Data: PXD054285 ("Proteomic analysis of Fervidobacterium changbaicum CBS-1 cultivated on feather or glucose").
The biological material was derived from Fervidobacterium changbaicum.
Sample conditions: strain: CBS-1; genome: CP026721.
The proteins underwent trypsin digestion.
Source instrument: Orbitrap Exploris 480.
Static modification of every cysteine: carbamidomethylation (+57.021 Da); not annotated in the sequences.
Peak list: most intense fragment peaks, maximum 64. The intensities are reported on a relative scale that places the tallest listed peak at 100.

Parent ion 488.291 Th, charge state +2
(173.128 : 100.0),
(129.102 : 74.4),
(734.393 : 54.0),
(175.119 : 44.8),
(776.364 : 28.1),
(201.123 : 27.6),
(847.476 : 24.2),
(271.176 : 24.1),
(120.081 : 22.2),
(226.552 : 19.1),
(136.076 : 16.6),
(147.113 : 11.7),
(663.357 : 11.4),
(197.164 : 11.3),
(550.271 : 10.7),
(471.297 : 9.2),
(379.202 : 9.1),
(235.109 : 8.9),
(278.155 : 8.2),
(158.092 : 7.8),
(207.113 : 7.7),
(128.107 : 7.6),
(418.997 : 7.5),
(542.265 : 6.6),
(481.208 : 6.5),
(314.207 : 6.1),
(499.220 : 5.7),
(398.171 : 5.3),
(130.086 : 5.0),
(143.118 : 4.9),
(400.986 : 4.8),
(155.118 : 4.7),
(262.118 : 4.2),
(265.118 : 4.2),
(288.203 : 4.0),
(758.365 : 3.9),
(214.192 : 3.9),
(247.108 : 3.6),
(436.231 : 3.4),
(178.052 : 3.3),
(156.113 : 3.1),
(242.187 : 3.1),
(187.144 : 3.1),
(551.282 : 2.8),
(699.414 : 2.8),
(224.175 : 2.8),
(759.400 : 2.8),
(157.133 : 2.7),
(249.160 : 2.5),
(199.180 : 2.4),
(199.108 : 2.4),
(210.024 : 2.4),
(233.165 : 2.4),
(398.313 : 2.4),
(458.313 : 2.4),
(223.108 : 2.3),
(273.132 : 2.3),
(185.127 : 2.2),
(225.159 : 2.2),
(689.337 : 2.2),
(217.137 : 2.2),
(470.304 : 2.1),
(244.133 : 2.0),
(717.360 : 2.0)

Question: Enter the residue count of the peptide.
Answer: Its length is 9 residues.

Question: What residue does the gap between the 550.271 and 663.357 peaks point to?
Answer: For a gap of 113.086, the match is leucine or isoleucine (L/I), with residue mass 113.084.

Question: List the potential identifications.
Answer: KIAINGFGR
Match probability: 99%

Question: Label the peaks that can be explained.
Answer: 120.08: imm(F); 158.09: y1-NH3; 175.12: y1; 214.19: a2; 224.18: b2-H2O; 225.16: b2-NH3; 242.19: b2; 262.12: internal-GFG; 379.20: y3; 436.23: y4; 550.27: y5; 663.36: y6; 717.36: y7-NH3; 734.39: y7; 847.48: y8